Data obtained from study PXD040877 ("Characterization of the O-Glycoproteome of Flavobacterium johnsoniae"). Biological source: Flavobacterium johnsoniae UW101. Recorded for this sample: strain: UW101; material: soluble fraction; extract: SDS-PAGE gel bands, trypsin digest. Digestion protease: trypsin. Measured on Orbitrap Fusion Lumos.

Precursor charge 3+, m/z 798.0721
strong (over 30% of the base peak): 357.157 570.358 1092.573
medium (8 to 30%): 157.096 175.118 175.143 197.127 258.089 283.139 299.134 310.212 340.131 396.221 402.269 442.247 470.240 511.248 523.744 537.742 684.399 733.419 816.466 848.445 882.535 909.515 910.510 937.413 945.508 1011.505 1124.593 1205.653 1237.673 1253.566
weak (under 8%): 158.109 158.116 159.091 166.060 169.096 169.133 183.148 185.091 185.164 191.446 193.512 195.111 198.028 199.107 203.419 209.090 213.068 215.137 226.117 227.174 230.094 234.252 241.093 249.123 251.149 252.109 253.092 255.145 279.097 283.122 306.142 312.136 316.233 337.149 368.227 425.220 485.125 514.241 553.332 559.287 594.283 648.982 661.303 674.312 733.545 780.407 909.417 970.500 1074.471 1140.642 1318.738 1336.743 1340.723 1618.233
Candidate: TGFAHFFEHLLFEGTQNIKR
Probability correct: 0.99
Modified residues: none; Chemical formula: C112H162N30O29; Theoretical neutral mass: 2391.2124 Da; Cleavages seen: 10 of 19; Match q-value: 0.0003; Neutral mass: 2391.194 Da
Identified fragments: 1092.573 (y9), 816.466 (y7), 1205.653 (y10), 537.742 (b9²⁺), 937.413 (b8), 175.118 (y1), 945.508 (y8), 594.283 (b10²⁺), 1074.471 (b9), 1318.738 (y11), 909.417 (a8), 661.303 (b6), 514.241 (b5), 306.142 (b3)